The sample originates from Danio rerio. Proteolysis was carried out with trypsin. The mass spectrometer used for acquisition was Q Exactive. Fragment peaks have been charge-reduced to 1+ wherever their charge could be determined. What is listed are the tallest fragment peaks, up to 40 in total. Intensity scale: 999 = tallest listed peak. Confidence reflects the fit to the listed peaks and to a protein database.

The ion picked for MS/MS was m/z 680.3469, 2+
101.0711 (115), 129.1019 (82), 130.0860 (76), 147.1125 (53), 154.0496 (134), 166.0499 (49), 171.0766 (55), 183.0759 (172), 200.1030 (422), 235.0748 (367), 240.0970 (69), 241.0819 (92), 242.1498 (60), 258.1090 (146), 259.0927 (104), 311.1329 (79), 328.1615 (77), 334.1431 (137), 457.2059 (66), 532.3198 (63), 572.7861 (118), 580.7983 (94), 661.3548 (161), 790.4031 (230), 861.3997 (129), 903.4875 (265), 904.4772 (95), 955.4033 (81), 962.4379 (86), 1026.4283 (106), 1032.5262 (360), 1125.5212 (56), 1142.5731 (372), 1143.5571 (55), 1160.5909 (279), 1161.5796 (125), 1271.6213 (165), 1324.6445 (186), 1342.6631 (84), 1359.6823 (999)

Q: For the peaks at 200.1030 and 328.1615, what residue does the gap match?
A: The step is 128.0585; glutamine (Q) has residue mass 128.0586 and matches it.

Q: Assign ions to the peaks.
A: y1 +K (147.11), y4 +QTR (532.32), y6 +EE (790.40), y7 +L (903.49), y8 +E (1032.53), y9 +Q (1160.59), y9++ (580.80), b2 +AQ (200.10), b3 +Q (328.16), b4 +E (457.21), y1-H2O (129.10), y1-NH3 (130.09), y9-H2O (1142.57), y9-NH3 (1143.56), y10-NH3 (1271.62), b2-NH3 (183.08), b3-NH3 (311.13), precursor (1359.68), internal QE-H2O (240.10), internal EE-H2O (241.08), internal QE (258.11), internal EE (259.09), Q immonium (101.07)

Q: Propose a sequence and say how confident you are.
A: AQQELEEQTRK
Probability: 0.99
Runners-up: nothing close

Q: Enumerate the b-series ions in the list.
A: b2, b3 and b4.

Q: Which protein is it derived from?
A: Moesin a (msna, Q66I42), residues 361 to 371.